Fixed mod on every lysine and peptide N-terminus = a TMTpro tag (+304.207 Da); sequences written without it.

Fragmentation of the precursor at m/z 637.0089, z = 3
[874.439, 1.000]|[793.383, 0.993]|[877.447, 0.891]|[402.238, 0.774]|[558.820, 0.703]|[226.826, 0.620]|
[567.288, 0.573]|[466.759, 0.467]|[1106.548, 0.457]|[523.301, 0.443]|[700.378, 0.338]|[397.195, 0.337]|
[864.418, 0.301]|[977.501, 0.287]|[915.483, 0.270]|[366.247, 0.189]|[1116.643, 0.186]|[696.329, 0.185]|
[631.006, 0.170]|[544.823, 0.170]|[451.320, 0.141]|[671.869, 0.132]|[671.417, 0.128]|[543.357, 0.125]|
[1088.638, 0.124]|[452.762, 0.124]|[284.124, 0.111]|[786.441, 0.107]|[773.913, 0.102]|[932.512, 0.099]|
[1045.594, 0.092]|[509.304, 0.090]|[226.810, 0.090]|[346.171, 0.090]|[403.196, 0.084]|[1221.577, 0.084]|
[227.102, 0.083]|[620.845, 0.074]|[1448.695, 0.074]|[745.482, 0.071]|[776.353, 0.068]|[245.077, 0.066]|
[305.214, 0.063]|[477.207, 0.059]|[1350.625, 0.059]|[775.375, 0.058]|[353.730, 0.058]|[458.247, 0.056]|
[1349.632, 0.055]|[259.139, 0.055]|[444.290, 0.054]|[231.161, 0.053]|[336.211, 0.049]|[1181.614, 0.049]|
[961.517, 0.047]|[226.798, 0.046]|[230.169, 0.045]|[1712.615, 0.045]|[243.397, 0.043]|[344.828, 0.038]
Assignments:
int(PE) 227.10
b1++ 231.16
int(DE) 245.08
y2-NH3+ 259.14
int(PEG) 284.12
whole tag 305.21
b3-NH3++ 336.21
y3-NH3+ 346.17
y7++ 397.20
b4++ 402.24
b5-NH3++ 458.25
b5++ 466.76
b6++ 523.30
b2-NH3+ 543.36
b7++ 558.82
y5+ 567.29
precursor-H2O+++ 631.01
b3-NH3+ 671.42
b9++ 671.87
y6+ 696.33
b10++ 700.38
b11++ 773.91
y7-H2O+ 775.38
y7-NH3+ 776.35
b4-NH3+ 786.44
y7+ 793.38
y8+ 864.42
b5-NH3+ 915.48
b5+ 932.51
y9+ 977.50
b6+ 1045.59
y10+ 1106.55
y11+ 1221.58
y12+ 1349.63
y12+ isotope 1350.63
y13+ 1448.70
Best candidate: RVQDELAPEGFSTR
How sure: 0.99
Competing matches: n/a
Elemental formula: C76[13C]7H134N22[15N]2O27 | Matched intensity: 65% | From protein: Iron-sulfur cluster-binding protein (Bd2614, Q6MK02) | Precursor neutral mass: 1908.005 Da | Peptide ends: one end was not made by the enzyme | Order not shown by the fragments: S12-R14

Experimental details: The digesting enzyme was trypsin. These spectra were measured on Orbitrap Fusion Lumos.